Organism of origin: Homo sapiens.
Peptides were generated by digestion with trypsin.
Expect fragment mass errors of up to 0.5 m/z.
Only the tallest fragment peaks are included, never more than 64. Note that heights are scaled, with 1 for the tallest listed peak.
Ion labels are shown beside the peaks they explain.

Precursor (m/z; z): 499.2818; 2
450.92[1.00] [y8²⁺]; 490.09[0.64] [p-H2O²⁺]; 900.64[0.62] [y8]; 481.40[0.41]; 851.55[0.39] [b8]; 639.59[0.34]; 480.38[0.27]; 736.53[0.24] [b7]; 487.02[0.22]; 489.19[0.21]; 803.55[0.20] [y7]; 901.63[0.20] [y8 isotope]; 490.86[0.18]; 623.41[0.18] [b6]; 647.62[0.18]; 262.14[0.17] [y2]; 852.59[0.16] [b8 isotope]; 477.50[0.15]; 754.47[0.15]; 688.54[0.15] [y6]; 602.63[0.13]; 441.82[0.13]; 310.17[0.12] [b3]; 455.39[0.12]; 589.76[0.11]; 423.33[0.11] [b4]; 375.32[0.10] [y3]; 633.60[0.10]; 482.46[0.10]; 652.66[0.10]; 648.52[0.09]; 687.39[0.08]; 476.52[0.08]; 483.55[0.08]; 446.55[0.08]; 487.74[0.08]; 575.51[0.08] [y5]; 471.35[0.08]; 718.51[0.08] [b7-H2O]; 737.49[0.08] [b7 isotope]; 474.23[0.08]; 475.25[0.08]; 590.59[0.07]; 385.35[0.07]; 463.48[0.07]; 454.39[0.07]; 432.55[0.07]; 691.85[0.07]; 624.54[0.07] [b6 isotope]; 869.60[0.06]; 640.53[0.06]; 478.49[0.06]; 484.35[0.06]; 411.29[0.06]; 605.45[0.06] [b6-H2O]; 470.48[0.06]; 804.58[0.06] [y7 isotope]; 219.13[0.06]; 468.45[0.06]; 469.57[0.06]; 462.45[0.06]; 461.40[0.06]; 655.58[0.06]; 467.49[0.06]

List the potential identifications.
PPDLTVIDK
Certainty: 99%

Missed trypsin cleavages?
None present.

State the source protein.
Nucleolar protein 14 (NOP14, P78316), residues 489 to 497.